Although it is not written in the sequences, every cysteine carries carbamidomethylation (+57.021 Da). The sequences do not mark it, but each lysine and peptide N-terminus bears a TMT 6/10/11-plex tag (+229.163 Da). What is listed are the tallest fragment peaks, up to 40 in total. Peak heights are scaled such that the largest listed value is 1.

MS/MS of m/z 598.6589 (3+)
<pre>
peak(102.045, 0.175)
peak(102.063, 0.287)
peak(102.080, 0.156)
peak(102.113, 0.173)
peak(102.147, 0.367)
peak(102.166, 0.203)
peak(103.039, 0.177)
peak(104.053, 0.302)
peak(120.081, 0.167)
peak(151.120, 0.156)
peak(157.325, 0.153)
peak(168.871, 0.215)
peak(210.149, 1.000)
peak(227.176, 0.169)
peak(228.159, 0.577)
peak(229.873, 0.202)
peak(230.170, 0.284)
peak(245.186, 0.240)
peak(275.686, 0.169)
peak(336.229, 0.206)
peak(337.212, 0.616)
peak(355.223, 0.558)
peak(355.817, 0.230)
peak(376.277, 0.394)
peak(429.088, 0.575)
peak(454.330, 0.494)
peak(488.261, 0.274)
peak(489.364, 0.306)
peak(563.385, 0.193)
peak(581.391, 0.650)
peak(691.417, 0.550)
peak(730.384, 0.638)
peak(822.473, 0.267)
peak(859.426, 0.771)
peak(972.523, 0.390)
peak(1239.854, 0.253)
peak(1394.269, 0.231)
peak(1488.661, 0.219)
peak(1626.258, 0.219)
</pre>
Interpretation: EELEELMSDIK
Posterior probability: 0.99
Theoretical neutral mass: 1792.9534 Da | Error: +0.8 ppm | Share of listed intensity explained: 38% | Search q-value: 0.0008 | Source protein: Syntaxin-1A (Stx1a, P32851) | Location: 73-83 | Stretches of unproven order: E1-E2, L3-E4, S8-D9
Assigned peaks:
<pre>
peak(102.045, 0.175) "?"
peak(102.063, 0.287) "?"
peak(102.080, 0.156) "?"
peak(102.113, 0.173) "?"
peak(102.147, 0.367) "?"
peak(102.166, 0.203) "?"
peak(103.039, 0.177) "?"
peak(104.053, 0.302) "imm(M)"
peak(120.081, 0.167) "?"
peak(151.120, 0.156) "?"
peak(157.325, 0.153) "?"
peak(168.871, 0.215) "?"
peak(210.149, 1.000) "?"
peak(227.176, 0.169) "?"
peak(228.159, 0.577) "?"
peak(229.873, 0.202) "?"
peak(230.170, 0.284) "tag ion"
peak(245.186, 0.240) "y2²⁺"
peak(275.686, 0.169) "?"
peak(336.229, 0.206) "?"
peak(337.212, 0.616) "y4-H2O²⁺"
peak(355.223, 0.558) "?"
peak(355.817, 0.230) "?"
peak(376.277, 0.394) "y1"
peak(429.088, 0.575) "?"
peak(454.330, 0.494) "?"
peak(488.261, 0.274) "b2"
peak(489.364, 0.306) "y2"
peak(563.385, 0.193) "?"
peak(581.391, 0.650) "?"
peak(691.417, 0.550) "y4"
peak(730.384, 0.638) "b4"
peak(822.473, 0.267) "y5"
peak(859.426, 0.771) "b5"
peak(972.523, 0.390) "b6"
peak(1239.854, 0.253) "?"
peak(1394.269, 0.231) "?"
peak(1488.661, 0.219) "?"
peak(1626.258, 0.219) "?"
</pre>

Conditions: Sample organism: Rattus norvegicus. Recorded for this sample: strain: INS-1E; material: cell lysate; medium: Krebs-Ringer bicarbonate HEPES buffer; multiplexed conditions: high glucose 16.7 mM and low glucose 2.5 mM at 5, 30 and 60 min. Digestion: trypsin. Acquisition instrument: LTQ Orbitrap Elite.